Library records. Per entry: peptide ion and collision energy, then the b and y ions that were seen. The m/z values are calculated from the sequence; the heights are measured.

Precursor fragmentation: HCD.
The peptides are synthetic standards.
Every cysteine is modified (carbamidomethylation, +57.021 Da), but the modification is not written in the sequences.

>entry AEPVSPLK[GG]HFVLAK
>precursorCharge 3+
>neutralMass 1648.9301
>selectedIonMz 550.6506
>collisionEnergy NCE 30
(147.113 : 10) y1
(201.087 : 31) b2
(218.150 : 9) y2
(331.234 : 9) y3
(357.719 : 1) y6++
(430.302 : 4) y4
(478.787 : 4) y7++
(535.329 : 1) y8++
(577.371 : 6) y5
(583.856 : 44) y9++
(627.372 : 100) y10++
(676.906 : 22) y11++
(714.430 : 9) y6
(725.432 : 83) y12++
(956.568 : 4) y7
(1166.704 : 10) y9
(1253.736 : 6) y10

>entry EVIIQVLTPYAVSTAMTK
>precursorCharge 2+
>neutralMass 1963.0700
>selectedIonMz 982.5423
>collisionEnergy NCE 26
(229.118 : 18) b2
(342.202 : 42) b3
(379.201 : 2) y3
(450.238 : 2) y4
(455.286 : 20) b4
(551.286 : 2) y5
(583.345 : 22) b5
(638.318 : 11) y6
(682.413 : 47) b6
(737.386 : 7) y7
(795.497 : 20) b7
(811.945 : 2) y15++
(896.545 : 22) b8
(971.487 : 2) y9
(1068.539 : 100) y10
(1169.587 : 69) y11
(1282.671 : 62) y12
(1381.740 : 33) y13
(1509.798 : 20) y14
(1622.882 : 4) y15

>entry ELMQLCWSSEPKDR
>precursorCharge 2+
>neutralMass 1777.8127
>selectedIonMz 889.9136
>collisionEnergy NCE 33
(175.119 : 33) y1
(243.134 : 56) b2
(290.146 : 11) y2
(374.174 : 15) b3
(502.233 : 17) b4
(515.294 : 85) y4
(582.759 : 9) y9++
(615.317 : 8) b5
(639.301 : 8) y10++
(644.336 : 13) y5
(731.368 : 32) y6
(768.850 : 15) y12++
(775.348 : 3) b6
(818.400 : 74) y7
(1004.480 : 79) y8
(1164.510 : 100) y9
(1277.594 : 49) y10
(1405.653 : 17) y11

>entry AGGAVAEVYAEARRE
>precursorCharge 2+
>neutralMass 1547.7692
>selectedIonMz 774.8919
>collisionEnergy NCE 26
(148.060 : 5) y1
(186.087 : 13) b3
(257.124 : 45) b4
(304.162 : 15) y2
(356.193 : 34) b5
(427.230 : 13) b6
(447.725 : 5) y7++
(497.259 : 43) y8++
(531.300 : 48) y4
(556.273 : 29) b7
(597.299 : 10) y10++
(646.833 : 13) y11++
(655.341 : 19) b8
(682.352 : 14) y12++
(701.365 : 85) b14++
(710.863 : 100) y13++
(731.379 : 11) y6
(739.373 : 8) y14++
(818.404 : 8) b9
(894.443 : 12) y7
(993.511 : 12) y8
(1018.484 : 13) b11
(1122.554 : 7) y9
(1193.591 : 17) y10
(1245.622 : 6) b13

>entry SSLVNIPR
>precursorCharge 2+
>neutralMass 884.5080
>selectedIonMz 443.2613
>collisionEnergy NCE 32
(175.071 : 15) b2
(175.119 : 7) y1
(272.172 : 25) y2
(288.155 : 11) b3
(299.687 : 1) y5++
(385.256 : 12) y3
(387.224 : 2) b4
(499.299 : 100) y4
(598.367 : 89) y5
(711.451 : 31) y6
(798.483 : 3) y7

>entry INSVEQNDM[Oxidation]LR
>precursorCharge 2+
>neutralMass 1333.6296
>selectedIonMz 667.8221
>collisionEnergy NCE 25
(175.119 : 10) y1
(228.134 : 64) b2
(288.203 : 6) y2
(315.166 : 39) b3
(396.687 : 2) y6++
(414.235 : 9) b4
(435.238 : 9) y3
(461.208 : 8) y7++
(510.743 : 4) y8++
(543.277 : 8) b5
(550.265 : 15) y4
(554.259 : 17) y9++
(611.280 : 25) y10++
(664.308 : 37) y5
(671.336 : 3) b6
(785.379 : 1) b7
(792.367 : 50) y6
(900.406 : 1) b8
(921.409 : 100) y7
(1020.478 : 24) y8
(1107.510 : 63) y9
(1221.553 : 8) y10